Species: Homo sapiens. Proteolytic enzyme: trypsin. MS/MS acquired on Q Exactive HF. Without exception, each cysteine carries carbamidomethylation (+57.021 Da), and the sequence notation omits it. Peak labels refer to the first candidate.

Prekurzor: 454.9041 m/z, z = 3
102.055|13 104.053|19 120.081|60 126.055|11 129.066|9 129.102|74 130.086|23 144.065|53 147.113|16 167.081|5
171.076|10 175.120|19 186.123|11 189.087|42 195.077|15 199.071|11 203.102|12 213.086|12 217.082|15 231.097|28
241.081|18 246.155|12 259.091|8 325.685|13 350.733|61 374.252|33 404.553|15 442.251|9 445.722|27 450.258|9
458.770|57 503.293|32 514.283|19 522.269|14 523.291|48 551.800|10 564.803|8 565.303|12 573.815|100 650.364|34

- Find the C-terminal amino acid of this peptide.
  Arginine (R).

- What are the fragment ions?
  573.815  y9(2+)
350.733  y5(2+)
458.770  y7(2+)
523.291  y8(2+)
189.087  a2
231.097  internal TE
514.283  y8-H2O(2+)
175.120  y1
217.082  b2
102.055  imm(E)
213.086  internal TE-H2O
565.303  y9-NH3(2+)
203.102  internal TT
199.071  b2-H2O
450.258  y7-NH3(2+)
442.251  y3-NH3

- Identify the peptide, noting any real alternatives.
    DTTETDLKQRR | 0.99

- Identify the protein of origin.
  von Willebrand factor A domain-containing protein 8 (VWA8, A3KMH1), residues 139 to 149.

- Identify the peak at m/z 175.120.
  For m/z 175.120, the assignment is y1: the last residue (R), charge 1+.

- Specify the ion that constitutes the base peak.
  Peak at m/z 573.815, assigned y9(2+): the last 9 residues (TETDLKQRR), charge 2+.

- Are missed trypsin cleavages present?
  2, C-terminal to K8 and R10.